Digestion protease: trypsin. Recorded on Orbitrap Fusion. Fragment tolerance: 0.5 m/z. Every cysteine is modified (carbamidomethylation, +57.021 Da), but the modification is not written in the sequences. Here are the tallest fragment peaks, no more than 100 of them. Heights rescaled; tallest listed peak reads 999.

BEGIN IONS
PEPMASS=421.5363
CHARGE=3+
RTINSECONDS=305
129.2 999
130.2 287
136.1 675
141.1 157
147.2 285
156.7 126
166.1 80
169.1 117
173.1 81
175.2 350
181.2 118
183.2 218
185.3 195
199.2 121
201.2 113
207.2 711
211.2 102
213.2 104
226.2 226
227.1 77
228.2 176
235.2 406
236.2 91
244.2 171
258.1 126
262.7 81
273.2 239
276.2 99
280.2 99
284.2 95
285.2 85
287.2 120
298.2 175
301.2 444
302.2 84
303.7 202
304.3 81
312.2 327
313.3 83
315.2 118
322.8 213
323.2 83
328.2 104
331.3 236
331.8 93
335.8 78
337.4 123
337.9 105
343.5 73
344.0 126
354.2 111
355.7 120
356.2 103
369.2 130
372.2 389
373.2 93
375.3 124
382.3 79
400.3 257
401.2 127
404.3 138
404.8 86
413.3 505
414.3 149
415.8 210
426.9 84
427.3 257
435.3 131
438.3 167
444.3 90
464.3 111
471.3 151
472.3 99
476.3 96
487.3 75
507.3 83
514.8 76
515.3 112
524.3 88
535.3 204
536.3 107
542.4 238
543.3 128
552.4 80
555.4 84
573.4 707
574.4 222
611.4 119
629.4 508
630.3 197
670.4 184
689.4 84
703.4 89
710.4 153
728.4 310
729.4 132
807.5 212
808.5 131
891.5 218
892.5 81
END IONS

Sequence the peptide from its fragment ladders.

A neutral mass of 1261.587 Da follows from the precursor at m/z 421.5363 with charge 3+.

From a start of water plus a proton (19.018), the y ions read from the C-terminal end:
y1 175.2: +156.2 = R
y2 312.2: +137.0 = H
y3 413.3: +101.1 = T
y4 542.4: +129.1 = E
y5 629.4: +87.0 = S
y6 728.4: +99.0 = V
y7 891.5: +163.1 = Y
Delta (MH+ - last y): 371.1 = a gap that this step does not resolve

b ladder as read from the N-terminus, with a proton (1.007) as the base:
b2 235.2: +234.2 = perhaps A + Y, or F + S, or H + P, or M(+15.99) + S (order unknown)
b3 372.2: +137.0 = H
b4 535.3: +163.1 = Y

These steps get as far as [234.2]HYVSETHR, leaving the gaps open.

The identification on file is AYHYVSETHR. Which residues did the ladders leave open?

AY accounts for the 234.2 gap (calc. 234.100).
Its calculated mass is 1261.584 Da, and the precursor gives 1261.587.

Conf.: high
Peak labels: 136.1 -> immonium Y; 175.2 -> y(1); 207.2 -> a(2); 235.2 -> b(2); 312.2 -> y(2); 315.2 -> y(5)^2; 343.5 -> y(8)^3; 354.2 -> b(3)-H2O; 372.2 -> b(3); 373.2 -> b(3) 13C; 413.3 -> y(3); 414.3 -> y(3) 13C; 476.3 -> b(8)^2; 514.8 -> y(8)^2; 524.3 -> y(4)-H2O; 535.3 -> b(4); 542.4 -> y(4); 629.4 -> y(5); 630.3 -> y(5) 13C; 728.4 -> y(6); 729.4 -> y(6) 13C; 891.5 -> y(7); 892.5 -> y(7) 13C